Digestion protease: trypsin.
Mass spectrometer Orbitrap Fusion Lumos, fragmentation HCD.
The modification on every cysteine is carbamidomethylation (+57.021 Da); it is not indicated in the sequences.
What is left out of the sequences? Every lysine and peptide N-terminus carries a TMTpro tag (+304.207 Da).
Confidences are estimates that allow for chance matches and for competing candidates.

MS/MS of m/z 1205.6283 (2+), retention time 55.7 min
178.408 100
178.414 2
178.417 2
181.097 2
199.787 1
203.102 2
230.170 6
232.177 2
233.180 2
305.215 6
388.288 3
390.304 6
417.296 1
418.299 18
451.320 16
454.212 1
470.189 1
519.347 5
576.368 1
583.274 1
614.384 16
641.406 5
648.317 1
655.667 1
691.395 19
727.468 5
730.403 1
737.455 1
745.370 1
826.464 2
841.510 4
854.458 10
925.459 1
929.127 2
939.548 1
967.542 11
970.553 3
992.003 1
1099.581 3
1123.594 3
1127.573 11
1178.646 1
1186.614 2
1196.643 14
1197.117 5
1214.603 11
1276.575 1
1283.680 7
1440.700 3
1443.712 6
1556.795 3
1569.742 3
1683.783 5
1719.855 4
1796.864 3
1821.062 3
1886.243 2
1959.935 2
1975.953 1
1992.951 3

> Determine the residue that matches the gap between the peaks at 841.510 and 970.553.
Peak-to-peak difference 129.043; matches glutamate (E), residue mass 129.043.

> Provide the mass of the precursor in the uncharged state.
Neutral mass: 2409.242 Da; formula: (m/z − 1.00728) × 2.

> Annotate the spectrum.
305.22,tag ion
390.30,a1
418.30,b1
451.32,y1
470.19,internal PEEN
519.35,b2
576.37,b3
583.27,internal PEENI
614.38,y2
691.40,b4
727.47,y3
826.46,a5
841.51,y4
854.46,b5
939.55,a6
967.54,b6
970.55,y5
1099.58,a7
1127.57,b7
1178.65,y7-18
1186.61,a8
1196.64,y7
1197.12,prec-17^2
1214.60,b8
1283.68,y8
1440.70,b10
1443.71,y9
1556.80,y10
1569.74,b11
1683.78,b12
1719.86,y11
1796.86,b13
1959.94,b14
1992.95,y14

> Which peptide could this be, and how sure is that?
ITGDYLCSPEENIYK
ID confidence: high

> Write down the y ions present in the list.
y1, y2, y3, y4, y5, y7, y8, y9, y10, y11 and y14.

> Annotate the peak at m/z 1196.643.
At m/z 1196.643: y7, corresponding to the last 7 residues (PEENIYK), charge 1+.

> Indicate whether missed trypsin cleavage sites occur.
None.

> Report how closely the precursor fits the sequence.
From the calculated m/z, 1205.6264, an error of +1.6 ppm follows.